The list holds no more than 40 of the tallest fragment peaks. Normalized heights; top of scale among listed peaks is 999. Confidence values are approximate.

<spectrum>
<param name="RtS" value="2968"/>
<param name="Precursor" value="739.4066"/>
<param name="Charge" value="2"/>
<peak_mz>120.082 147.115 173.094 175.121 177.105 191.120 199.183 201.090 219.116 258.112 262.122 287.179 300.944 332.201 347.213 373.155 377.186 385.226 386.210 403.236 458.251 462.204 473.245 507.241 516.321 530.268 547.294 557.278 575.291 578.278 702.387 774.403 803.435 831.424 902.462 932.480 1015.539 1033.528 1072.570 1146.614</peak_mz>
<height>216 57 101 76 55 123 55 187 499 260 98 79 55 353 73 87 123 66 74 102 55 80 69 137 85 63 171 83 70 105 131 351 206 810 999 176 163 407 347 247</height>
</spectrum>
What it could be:
1. FAILTETGEIQQK | high, 99%
Modifications: none; Formula: C66H108N16O22; Mass error: +11.0 ppm; Intensity explained: 37%; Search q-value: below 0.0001; Residues the ladder does not order: F1-A2, G8-E9
Peak identities:
mz,ion
120.082,F immonium
147.115,y1
191.120,a2
219.116,b2
332.201,b3
385.226,y3-H2O
386.210,y3-NH3
403.236,y3
516.321,y4
702.387,y6
803.435,y7
932.480,y8
1033.528,y9
1146.614,y10

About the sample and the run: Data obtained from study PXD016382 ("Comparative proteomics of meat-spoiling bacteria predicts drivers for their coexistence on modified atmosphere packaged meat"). Five meat-spoiling bacteria (Brochothrix thermosphacta and four lactic acid bacteria of the genera Carnobacterium and Leuconostoc) were grown in a meat simulation medium under constant aeration with air, 100% N2, 30% CO2/70% O2 or 30% CO2/70% N2. The study asks how oxygen and carbon dioxide reshape each species' proteome, using label-free quantitative proteomics of exponential-phase cells from triplicate cultures. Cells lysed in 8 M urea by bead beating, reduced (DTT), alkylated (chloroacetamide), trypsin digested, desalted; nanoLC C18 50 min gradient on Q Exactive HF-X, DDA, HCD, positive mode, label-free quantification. The sample: material: bacterial cells; medium: meat simulation medium; time: exponential growth phase. The digesting enzyme was trypsin. Acquisition details: instrument Q Exactive HF-X, fragmentation HCD.